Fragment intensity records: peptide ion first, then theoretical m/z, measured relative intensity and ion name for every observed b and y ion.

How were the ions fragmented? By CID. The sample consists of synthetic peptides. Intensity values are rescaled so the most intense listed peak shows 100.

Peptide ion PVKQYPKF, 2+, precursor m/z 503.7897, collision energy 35
166.086|10% [y1] 197.128|6% [b2] 227.145|2% [b4++] 294.181|5% [y2] 325.223|3% [b3] 341.682|1% [y5++] 357.203|3% [b6++] 391.234|11% [y3] 405.729|8% [y6++] 421.250|100% [b7++]
453.282|6% [b4] 455.263|12% [y7++] 554.297|6% [y4] 616.345|15% [b5] 682.356|7% [y5] 713.398|5% [b6] 810.451|28% [y6] 841.493|14% [b7] 909.519|5% [y7]

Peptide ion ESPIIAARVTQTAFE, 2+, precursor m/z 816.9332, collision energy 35
295.129|35% [y2] 366.166|5% [y3] 427.219|2% [b4] 467.214|28% [y4] 540.303|6% [b5] 583.830|4% [b11++] 595.272|17% [y5] 611.340|7% [b6] 634.354|16% [b12++] 669.872|64% [b13++]
682.377|5% [b7] 696.320|12% [y6] 708.896|11% [y13++] 743.407|100% [b14++] 752.412|2% [y14++] 795.388|5% [y7] 838.478|11% [b8] 937.547|29% [b9] 951.489|10% [y8] 1022.527|14% [y9]
1038.594|38% [b10] 1093.564|19% [y10] 1166.653|73% [b11] 1206.648|8% [y11] 1267.700|17% [b12] 1338.738|66% [b13]

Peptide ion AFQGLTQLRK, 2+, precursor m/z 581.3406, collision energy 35
219.113|9% [b2] 303.214|12% [y2] 323.206|1% [y5++] 347.171|6% [b3] 379.748|2% [y6++] 404.193|12% [b4] 408.259|7% [y7++] 416.298|20% [y3] 472.288|58% [y8++] 508.288|5% [b9++]
517.277|17% [b5] 544.357|20% [y4] 545.822|34% [y9++] 618.325|2% [b6] 645.404|64% [y5] 746.383|3% [b7] 758.488|18% [y6] 815.510|100% [y7] 859.467|3% [b8] 943.568|30% [y8]
1015.568|17% [b9]

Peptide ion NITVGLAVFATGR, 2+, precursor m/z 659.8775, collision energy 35
228.134|4% [b2] 232.140|4% [y2] 325.685|1% [y6++] 329.182|2% [b3] 333.188|7% [y3] 361.203|2% [y7++] 404.225|11% [y4] 417.745|3% [y8++] 428.250|4% [b4] 446.256|2% [y9++]
485.272|4% [b5] 495.790|4% [y10++] 546.314|12% [y11++] 551.294|17% [y5] 598.356|8% [b6] 602.856|9% [y12++] 650.362|100% [y6] 669.393|2% [b7] 721.399|12% [y7] 768.461|11% [b8]
834.483|8% [y8] 891.505|22% [y9] 915.530|9% [b9] 986.567|7% [b10] 990.573|7% [y10] 1087.615|4% [b11] 1091.621|14% [y11] 1144.636|1% [b12]

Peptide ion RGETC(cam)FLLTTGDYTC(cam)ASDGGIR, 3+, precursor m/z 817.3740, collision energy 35
288.203|4% [y2] 338.175|4% [y7++] 345.224|4% [y3] 402.246|19% [y4] 418.190|8% [y8++] 432.705|4% [b7++] 468.714|6% [y9++] 489.247|6% [b8++] 517.273|23% [y5] 539.771|15% [b9++]
550.245|8% [y10++] 590.295|8% [b10++] 604.305|46% [y6] 607.759|10% [y11++] 618.806|6% [b11++] 636.270|8% [y12++] 675.342|25% [y7] 676.319|17% [b12++] 686.794|27% [y13++] 737.317|23% [y14++]
751.319|23% [b6] 757.851|29% [b13++] 793.859|21% [y15++] 808.375|100% [b14++] 835.373|42% [y8] 850.401|8% [y16++] 864.403|17% [b7] 888.390|17% [b15++] 923.936|29% [y17++] 936.420|48% [y9]
967.425|33% [b17++] 977.487|29% [b8] 1003.951|6% [y18++] 1024.938|40% [b18++] 1053.449|23% [b19++] 1054.475|2% [y19++] 1078.535|12% [b9] 1081.959|23% [b20++] 1099.484|13% [y10] 1118.996|4% [y20++]
1138.502|56% [b21++] 1179.583|8% [b10] 1214.511|13% [y11] 1236.604|4% [b11] 1271.532|17% [y12] 1351.631|8% [b12] 1372.580|12% [y13] 1473.627|4% [y14] 1514.694|4% [b13]

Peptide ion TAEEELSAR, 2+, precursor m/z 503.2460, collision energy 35
173.092|24% [b2] 175.119|4% [y1] 246.156|15% [y2] 288.161|1% [y5++] 302.135|13% [b3] 333.188|49% [y3] 417.204|23% [y7++] 431.177|13% [b4] 446.272|32% [y4] 452.722|5% [y8++]
560.220|13% [b5] 575.315|32% [y5] 673.304|17% [b6] 704.357|48% [y6] 760.336|6% [b7] 831.373|2% [b8] 833.400|100% [y7] 904.437|3% [y8]